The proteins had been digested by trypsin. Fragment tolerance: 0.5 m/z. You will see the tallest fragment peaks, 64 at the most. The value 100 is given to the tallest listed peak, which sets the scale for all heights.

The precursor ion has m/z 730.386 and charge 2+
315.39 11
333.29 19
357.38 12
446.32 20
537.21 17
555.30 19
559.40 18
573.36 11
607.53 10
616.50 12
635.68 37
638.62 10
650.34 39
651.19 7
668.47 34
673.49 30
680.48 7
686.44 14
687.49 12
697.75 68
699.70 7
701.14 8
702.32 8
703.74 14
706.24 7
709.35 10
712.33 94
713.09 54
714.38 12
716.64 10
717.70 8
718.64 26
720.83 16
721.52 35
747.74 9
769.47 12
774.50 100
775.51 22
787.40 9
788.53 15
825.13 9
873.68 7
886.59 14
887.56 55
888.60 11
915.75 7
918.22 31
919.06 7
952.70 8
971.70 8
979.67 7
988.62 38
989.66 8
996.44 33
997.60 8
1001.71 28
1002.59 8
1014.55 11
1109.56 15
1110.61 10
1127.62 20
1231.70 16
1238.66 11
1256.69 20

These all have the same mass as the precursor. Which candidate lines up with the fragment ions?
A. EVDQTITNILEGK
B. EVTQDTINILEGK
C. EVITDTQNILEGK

Option A.

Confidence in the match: 0.99
Explained peaks:
- 774.50: y7+
- 887.56: y8+
- 988.62: y9+
- 721.52: p-H2O++
- 668.47: b6-H2O+
- 673.49: y6+
- 775.51: y7+ 13C
- 1256.69: b11+
- 446.32: y4+
- 1127.62: b10+
- 333.29: y3+
- 555.30: b5-H2O+
- 559.40: y5+
- 1231.70: y11+
- 1109.56: b10-H2O+
- 686.44: b6+
- 616.50: y11++
- 769.47: b7-H2O+
- 1238.66: b11-H2O+
- 573.36: b5+
- 888.60: y8+ 13C
- 1014.55: b9+
- 787.40: b7+
- 989.66: y9+ 13C